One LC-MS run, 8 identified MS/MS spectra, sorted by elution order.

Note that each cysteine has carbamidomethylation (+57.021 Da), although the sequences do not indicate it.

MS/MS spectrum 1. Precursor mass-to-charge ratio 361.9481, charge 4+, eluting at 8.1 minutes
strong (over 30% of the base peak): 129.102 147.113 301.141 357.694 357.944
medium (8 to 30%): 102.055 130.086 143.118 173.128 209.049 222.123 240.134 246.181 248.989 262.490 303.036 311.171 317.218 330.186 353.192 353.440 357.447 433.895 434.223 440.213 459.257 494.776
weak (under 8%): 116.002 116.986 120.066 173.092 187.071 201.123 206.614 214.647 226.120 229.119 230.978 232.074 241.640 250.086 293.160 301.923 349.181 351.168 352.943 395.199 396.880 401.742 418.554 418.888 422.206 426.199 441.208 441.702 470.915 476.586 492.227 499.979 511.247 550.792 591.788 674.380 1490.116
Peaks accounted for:
imm E	102.055
y(1)-H2O	129.102
y(1)-NH3	130.086
y(1)	147.113
internal-AD	187.071
y(4)-NH3^2	214.647
b(2)-NH3	240.134
y(2)	246.181
b(3)-NH3	311.171
y(3)	317.218
y(9)^3	330.186
prec-H2O^4	357.447
prec-NH3^4	357.694
prec-NH3^4 isotope	357.944
y(11)^3	396.880
y(7)^2	401.742
b(8)-H2O^2	434.223
b(4)-NH3	440.213
y(8)^2	459.257
b(9)-NH3^2	492.227
y(9)^2	494.776
b(5)-NH3	511.247
b(11)-NH3^2	591.788
y(6)	674.380
Proposed sequence: QKAEADKNDKAVK, 99%
Monoisotopic mass: 1443.7682 Da; Observed mass: 1443.763 Da; Order taken from the database: Q1-K2, A3-E4, N8-K10

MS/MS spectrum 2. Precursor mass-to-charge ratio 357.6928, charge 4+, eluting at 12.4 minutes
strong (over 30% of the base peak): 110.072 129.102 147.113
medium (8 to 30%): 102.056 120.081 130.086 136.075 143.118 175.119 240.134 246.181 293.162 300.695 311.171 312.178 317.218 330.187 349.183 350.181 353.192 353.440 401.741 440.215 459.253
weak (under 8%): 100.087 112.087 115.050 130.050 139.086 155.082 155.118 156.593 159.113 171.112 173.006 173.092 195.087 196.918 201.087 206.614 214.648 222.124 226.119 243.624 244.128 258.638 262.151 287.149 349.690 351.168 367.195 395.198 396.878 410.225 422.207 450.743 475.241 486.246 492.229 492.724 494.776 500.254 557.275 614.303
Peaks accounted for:
imm E	102.056
y(1)-H2O	129.102
y(1)-NH3	130.086
y(1)	147.113
y(3)^2	159.113
y(4)-NH3^2	214.648
b(2)-H2O	222.124
b(2)	240.134
y(2)	246.181
b(3)-H2O	293.162
b(3)	311.171
y(3)	317.218
y(9)^3	330.187
prec-H2O^4	353.192
prec-NH3^4	353.440
y(11)^3	396.878
y(7)^2	401.741
b(4)-H2O	422.207
b(4)	440.215
y(8)-NH3^2	450.743
y(8)^2	459.253
b(9)^2	492.229
y(9)^2	494.776
Proposed sequence: (-17.03)-QKAEADKNDKAVK, 99%
Monoisotopic mass: 1426.7416 Da; Observed mass: 1426.742 Da; Order taken from the database: Q1-K2, K7-D9

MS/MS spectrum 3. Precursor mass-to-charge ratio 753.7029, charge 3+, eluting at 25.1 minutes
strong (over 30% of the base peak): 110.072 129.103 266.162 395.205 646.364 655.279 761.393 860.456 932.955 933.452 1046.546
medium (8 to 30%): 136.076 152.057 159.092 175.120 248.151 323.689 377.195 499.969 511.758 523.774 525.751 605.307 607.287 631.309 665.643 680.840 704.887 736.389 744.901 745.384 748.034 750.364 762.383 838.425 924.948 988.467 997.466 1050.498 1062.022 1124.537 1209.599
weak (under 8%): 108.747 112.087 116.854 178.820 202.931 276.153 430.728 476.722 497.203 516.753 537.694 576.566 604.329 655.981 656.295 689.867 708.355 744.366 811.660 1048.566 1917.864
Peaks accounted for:
imm H	110.072
imm R-NH3	112.087
imm Y	136.076
imm W	159.092
y(1)	175.120
b(2)-H2O	248.151
b(2)	266.162
y(5)^2	323.689
b(3)-H2O	377.195
b(3)	395.205
y(7)^2	430.728
b(12)-H2O^2	516.753
y(8)^2	523.774
b(12)^2	525.751
y(9)^2	605.307
b(13)^2	607.287
y(5)	646.364
y(6)-NH3	744.366
prec-NH3^3	748.034
y(6)	761.393
y(7)	860.456
y(18)^2	932.955
y(18)^2 isotope	933.452
y(19)-H2O^2	988.467
y(19)^2	997.466
y(8)	1046.546
b(12)	1050.498
y(9)	1209.599
Proposed sequence: HKEPGSGSGGGVYWVDSQQKR, 90%
Monoisotopic mass: 2258.0828 Da; Observed mass: 2258.087 Da; Order taken from the database: H1-K2, P4-V12, S17-K20

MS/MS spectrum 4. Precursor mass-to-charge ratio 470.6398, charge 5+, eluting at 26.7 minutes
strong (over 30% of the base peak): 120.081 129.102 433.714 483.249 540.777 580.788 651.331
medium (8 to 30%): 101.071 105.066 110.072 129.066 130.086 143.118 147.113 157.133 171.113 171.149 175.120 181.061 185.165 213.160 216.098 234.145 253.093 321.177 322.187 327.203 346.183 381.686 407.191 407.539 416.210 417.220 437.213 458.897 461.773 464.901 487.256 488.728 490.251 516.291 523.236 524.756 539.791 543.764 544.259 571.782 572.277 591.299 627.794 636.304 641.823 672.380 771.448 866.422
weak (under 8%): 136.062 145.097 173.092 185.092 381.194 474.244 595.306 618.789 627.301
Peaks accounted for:
imm Q	101.071
imm H	110.072
imm F	120.081
y(1)-H2O	129.102
y(1)-NH3	130.086
y(1)	147.113
a(2)	157.133
internal-LV-CO	185.165
internal-LV	213.160
internal-SQ	216.098
y(2)	234.145
internal-HD	253.093
y(3)	321.177
b(3)	322.187
y(7)-H2O^2	381.194
y(7)-NH3^2	381.686
y(8)^2	433.714
b(4)	437.213
y(9)-H2O^2	474.244
y(9)^2	483.249
y(5)	523.236
y(10)^2	539.791
b(10)^2	543.764
b(11)^2	572.277
y(11)-NH3^2	595.306
b(12)-H2O^2	627.301
b(12)-NH3^2	627.794
b(12)^2	636.304
y(6)	651.331
y(8)	866.422
Proposed sequence: ALHDTGKFTDGQLVSQKSDSSK, 99%
Monoisotopic mass: 2348.1608 Da; Observed mass: 2348.163 Da; Order taken from the database: A1-H3, T5-D10, S15-Q16, S18-D19

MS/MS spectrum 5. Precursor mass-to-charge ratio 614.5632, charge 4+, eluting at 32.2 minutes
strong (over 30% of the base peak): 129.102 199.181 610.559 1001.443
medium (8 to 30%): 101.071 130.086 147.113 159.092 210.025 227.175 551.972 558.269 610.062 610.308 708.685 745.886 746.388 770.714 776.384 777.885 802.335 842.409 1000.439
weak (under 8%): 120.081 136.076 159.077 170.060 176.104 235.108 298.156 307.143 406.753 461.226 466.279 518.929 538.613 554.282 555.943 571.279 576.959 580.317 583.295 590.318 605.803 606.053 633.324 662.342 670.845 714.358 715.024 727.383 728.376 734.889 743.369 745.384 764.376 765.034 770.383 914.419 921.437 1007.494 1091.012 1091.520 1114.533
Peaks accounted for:
imm Q	101.071
imm F	120.081
y(1)-H2O	129.102
y(1)-NH3	130.086
y(1)	147.113
imm W	159.092
b(2)-NH3	298.156
b(13)^3	538.613
y(14)^3	551.972
b(4)	558.269
b(14)^3	576.959
y(5)	580.317
y(15)^3	590.318
prec-H2O^4	610.062
prec-NH3^4	610.308
prec-NH3^4 isotope	610.559
y(16)^3	633.324
y(11)-NH3^2	662.342
y(11)^2	670.845
y(18)^3	714.358
y(6)	727.383
y(12)^2	734.889
b(12)^2	743.369
b(19)^3	770.383
b(19)^3 isotope	770.714
y(19)^3	776.384
b(6)	802.335
y(7)	842.409
b(18)^2	1091.012
b(18)^2 isotope	1091.520
Proposed sequence: KWQDEDGKKQLEKDFSSMKK, 99%
Monoisotopic mass: 2454.2213 Da; Observed mass: 2454.224 Da; Order taken from the database: Q3-D4, G7-K8, Q10-E12, S16-M18

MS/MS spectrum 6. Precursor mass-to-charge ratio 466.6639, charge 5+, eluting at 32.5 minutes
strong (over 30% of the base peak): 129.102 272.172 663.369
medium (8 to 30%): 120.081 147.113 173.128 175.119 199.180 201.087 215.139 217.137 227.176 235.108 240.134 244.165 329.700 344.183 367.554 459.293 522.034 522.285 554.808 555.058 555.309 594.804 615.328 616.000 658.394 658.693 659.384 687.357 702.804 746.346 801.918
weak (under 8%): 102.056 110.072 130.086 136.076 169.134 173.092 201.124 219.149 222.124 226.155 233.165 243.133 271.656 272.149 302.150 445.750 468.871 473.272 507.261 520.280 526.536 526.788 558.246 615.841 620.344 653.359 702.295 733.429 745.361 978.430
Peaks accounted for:
imm E	102.056
imm F	120.081
y(1)-H2O	129.102
y(1)-NH3	130.086
imm Y	136.076
y(1)	147.113
a(2)	199.180
y(2)-H2O	226.155
b(2)	227.176
y(2)	244.165
internal-PGF	302.150
y(6)^2	329.700
y(10)^3	367.554
b(10)^2	615.328
y(16)^3	616.000
y(6)	658.394
y(17)^3	658.693
internal-PYVRDD	746.346
Proposed sequence: LLEKPYVRDDDKAKPGFLPK, 90%
Monoisotopic mass: 2328.2842 Da; Observed mass: 2328.283 Da; Order taken from the database: P5-D10, D11-K14, P15-L18

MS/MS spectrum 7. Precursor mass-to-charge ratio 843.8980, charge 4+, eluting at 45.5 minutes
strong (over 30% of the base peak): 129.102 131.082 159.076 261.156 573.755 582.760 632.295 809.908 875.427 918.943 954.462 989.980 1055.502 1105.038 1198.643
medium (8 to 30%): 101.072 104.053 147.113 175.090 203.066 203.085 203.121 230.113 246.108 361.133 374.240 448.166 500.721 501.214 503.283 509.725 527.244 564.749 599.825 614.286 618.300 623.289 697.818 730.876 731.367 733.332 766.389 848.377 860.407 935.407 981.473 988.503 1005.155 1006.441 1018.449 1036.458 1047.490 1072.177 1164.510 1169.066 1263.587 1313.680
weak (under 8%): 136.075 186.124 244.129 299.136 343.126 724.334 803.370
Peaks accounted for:
imm Q	101.072
imm M	104.053
y(1)-H2O	129.102
y(2)^2	131.082
y(1)	147.113
b(2)	159.076
internal-MA-CO	175.090
internal-GK	186.124
internal-SD	203.066
internal-MA	203.085
internal-TQ	230.113
y(2)-NH3	244.129
b(3)	246.108
y(2)	261.156
b(4)-H2O	343.126
b(4)	361.133
y(3)	374.240
b(5)	448.166
y(4)	503.283
b(11)-H2O^2	509.725
b(12)-H2O^2	573.755
b(12)^2	582.760
y(10)^2	599.825
b(13)-H2O^2	623.289
b(13)^2	632.295
b(14)^2	697.818
b(15)-H2O^2	724.334
y(12)^2	730.876
b(15)^2	733.332
y(13)^2	766.389
b(17)-H2O^2	803.370
y(14)^2	809.908
b(9)	848.377
y(7)	860.407
y(15)^2	875.427
y(16)^2	918.943
b(10)	935.407
y(17)^2	954.462
y(18)-NH3^2	981.473
y(8)	988.503
y(18)^2	989.980
b(11)-H2O	1018.449
b(11)	1036.458
y(19)^2	1055.502
y(30)^3	1072.177
y(20)^2	1105.038
b(12)	1164.510
y(21)^2	1169.066
y(10)	1198.643
b(13)	1263.587
y(11)	1313.680
Proposed sequence: SASDSSGKQSTQVMAASMSAFDPLKNQDEINK, 99%
Monoisotopic mass: 3371.5609 Da; Observed mass: 3371.563 Da; Order taken from the database: S1-A2, S6-Q9, P23-L24, N26-D28

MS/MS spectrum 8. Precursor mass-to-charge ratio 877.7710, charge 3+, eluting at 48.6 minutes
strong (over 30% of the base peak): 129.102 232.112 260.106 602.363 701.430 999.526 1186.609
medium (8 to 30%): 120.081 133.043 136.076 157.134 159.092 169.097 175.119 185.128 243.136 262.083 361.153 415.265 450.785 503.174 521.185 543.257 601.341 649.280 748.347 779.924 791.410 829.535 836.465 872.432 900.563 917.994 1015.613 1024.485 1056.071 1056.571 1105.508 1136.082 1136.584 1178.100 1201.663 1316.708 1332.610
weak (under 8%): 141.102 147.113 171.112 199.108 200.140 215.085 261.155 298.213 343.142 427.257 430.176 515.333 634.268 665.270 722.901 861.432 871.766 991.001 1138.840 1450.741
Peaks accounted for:
a(1)	133.043
imm Y	136.076
imm W	159.092
internal-GI	171.112
y(1)	175.119
internal-AK	200.140
a(2)	232.112
b(2)	260.106
internal-TC	262.083
b(3)-H2O	343.142
b(3)	361.153
y(8)^2	415.265
y(9)^2	450.785
b(4)-H2O	503.174
y(5)	515.333
b(4)	521.185
y(11)^2	601.341
y(6)	602.363
b(5)	634.268
y(7)	701.430
y(13)^2	722.901
y(14)^2	779.924
y(20)^3	791.410
y(8)	829.535
y(15)^2	836.465
prec-H2O^3	871.766
y(9)	900.563
y(16)^2	917.994
y(17)^2	999.526
y(18)^2	1056.071
y(18)^2 isotope	1056.571
y(19)^2	1136.082
y(19)^2 isotope	1136.584
y(20)-NH3^2	1178.100
y(20)^2	1186.609
y(11)	1201.663
y(12)	1316.708
Proposed sequence: CVTCIYYLNKDWDAKVSGGILR, 99%
Monoisotopic mass: 2630.2985 Da; Observed mass: 2630.291 Da; Order taken from the database: C1-V2, W12-D13, G18-L21

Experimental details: Sample: Homo sapiens. The sample: strain: HEK293T; medium: DMEM with 10% fetal calf serum and 2 mM glutamine; method: Q Exactive, HCD, label-free. Peptides were produced with trypsin as the protease. MS/MS fragmentation: HCD.